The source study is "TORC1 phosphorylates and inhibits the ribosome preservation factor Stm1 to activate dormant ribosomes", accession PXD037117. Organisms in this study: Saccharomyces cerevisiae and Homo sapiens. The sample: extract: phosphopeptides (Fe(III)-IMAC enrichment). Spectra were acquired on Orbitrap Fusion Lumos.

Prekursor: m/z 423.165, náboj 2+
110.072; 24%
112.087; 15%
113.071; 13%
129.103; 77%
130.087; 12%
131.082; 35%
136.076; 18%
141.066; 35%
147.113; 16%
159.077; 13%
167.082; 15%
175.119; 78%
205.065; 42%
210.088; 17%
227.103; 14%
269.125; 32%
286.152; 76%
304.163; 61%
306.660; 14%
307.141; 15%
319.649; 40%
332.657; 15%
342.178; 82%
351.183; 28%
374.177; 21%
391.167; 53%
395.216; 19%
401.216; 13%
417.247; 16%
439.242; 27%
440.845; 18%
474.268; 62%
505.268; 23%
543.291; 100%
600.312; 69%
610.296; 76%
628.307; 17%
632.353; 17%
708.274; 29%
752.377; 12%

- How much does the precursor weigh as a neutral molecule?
  Neutral mass = 2 × (m/z − 1.00728) = 844.315 Da.

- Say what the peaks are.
  112.09 imm R-NH3; 141.07 b2-CH4SO; 175.12 y1; 205.07 b2; 286.15 y2-H2O; 304.16 y2; 374.18 precursor-H3PO4^2; 391.17 precursor-CH4SO^2; 417.25 y3; 474.27 y4; 543.29 y5-H3PO4; 600.31 y6-H3PO4

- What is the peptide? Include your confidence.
  M(ox)GS(ph)GIER, 99%

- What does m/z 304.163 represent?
  m/z: 304.163 | Ion: y2 | Description: the last 2 residues (ER), charge 1+

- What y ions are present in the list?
  y1, y2, y3 and y4.

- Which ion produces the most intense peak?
  You are looking at y5-H3PO4 at m/z 543.291, which corresponds to the last 5 residues (SGIER), charge 1+ after loss of phosphoric acid.